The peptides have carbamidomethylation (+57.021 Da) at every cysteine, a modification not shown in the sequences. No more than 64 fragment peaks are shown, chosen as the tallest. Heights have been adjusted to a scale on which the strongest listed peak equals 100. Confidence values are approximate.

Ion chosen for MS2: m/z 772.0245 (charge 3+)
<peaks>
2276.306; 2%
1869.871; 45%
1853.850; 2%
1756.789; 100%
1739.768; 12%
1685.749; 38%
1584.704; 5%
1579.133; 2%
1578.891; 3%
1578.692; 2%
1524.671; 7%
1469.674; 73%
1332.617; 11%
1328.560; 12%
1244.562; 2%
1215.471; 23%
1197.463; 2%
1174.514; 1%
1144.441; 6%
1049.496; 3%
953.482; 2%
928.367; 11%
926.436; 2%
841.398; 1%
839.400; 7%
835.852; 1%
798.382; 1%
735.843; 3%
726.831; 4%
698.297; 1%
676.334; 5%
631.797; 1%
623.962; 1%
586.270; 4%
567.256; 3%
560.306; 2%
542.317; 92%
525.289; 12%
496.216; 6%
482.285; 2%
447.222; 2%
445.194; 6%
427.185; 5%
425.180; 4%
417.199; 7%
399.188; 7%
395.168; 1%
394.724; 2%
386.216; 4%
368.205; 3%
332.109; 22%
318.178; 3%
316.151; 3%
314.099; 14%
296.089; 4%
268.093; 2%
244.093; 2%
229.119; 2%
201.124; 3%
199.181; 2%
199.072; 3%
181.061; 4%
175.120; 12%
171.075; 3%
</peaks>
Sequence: ESDLIATDHAAMECIDPNRR (99%)
PTMs: only the fixed ones; Precursor error: +1.7 ppm; Bonds covered: 10 of 19; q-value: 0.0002; From protein: Urocanate hydratase (hutU, A0A0B7GRK8); Protein positions: 461-480
Identified fragments: {"y1 +R": 175.120, "y4 +PNR": 542.317, "y11": 1332.617, "y12 +H": 1469.674, "y13 +D": 1584.704, "y14 +T": 1685.749, "y15 +A": 1756.789, "y16 +I": 1869.871, "y18^2 +DL": 1049.496, "b3 +ESD": 332.109, "b4 +L": 445.194, "y4-NH3": 525.289, "y10-NH3": 1244.562, "y12-NH3^2": 726.831, "y15-NH3": 1739.768, "y16-H2O^2": 926.436, "b2-H2O": 199.072, "b3-H2O": 314.099, "b4-H2O": 427.185, "a4": 417.199, "DL-CO internal": 201.124, "DL internal": 229.119, "SDL internal": 316.151, "PNR internal": 368.205, "DHAA internal": 395.168, "ATDH internal": 425.180}

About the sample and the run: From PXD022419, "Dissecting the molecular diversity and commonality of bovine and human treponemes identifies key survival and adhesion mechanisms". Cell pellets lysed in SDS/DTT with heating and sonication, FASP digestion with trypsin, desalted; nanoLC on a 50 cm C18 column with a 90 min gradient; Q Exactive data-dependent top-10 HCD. The sample: organism: Treponema phagedenis; material: cell pellet. Proteins were cut into peptides with trypsin. Spectra from Q Exactive.